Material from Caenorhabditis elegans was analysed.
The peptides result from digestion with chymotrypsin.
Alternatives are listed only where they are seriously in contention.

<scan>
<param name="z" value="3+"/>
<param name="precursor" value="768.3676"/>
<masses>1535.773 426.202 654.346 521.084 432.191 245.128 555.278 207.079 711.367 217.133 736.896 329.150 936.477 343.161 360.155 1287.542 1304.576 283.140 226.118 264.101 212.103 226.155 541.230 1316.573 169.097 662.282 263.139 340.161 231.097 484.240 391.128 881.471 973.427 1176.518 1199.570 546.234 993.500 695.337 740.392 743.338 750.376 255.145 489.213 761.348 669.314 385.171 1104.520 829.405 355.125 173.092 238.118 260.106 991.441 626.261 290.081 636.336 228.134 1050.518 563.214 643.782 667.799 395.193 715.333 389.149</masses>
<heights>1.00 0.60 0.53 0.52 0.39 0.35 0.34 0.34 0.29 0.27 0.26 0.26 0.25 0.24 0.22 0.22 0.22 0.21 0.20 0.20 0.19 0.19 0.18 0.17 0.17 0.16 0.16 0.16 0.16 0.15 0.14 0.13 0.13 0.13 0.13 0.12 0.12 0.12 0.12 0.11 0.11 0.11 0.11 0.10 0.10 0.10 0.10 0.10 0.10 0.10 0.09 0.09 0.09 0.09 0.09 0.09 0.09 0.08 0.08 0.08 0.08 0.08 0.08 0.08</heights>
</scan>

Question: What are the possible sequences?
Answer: ATTEC(+57.02)VVTEIPKEEAVGGPAGGM
Assignment confidence: 99%

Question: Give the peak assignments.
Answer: b2 (173.09), y2 (207.08), y3 (264.10), b4-H2O (385.17), y5 (432.19), y6 (489.21), y7 (546.23), b5 (563.21), b6 (662.28), b7-H2O (743.34), b7 (761.35), b9-H2O (973.43), b9 (991.44), b10 (1104.52), y13 (1199.57)

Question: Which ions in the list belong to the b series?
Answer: b2, b5, b6, b7, b9 and b10.

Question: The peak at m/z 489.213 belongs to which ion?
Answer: m/z: 489.213 | Ion: y6 | Description: the last 6 residues (GPAGGM), charge 1+

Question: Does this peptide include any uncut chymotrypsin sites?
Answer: No.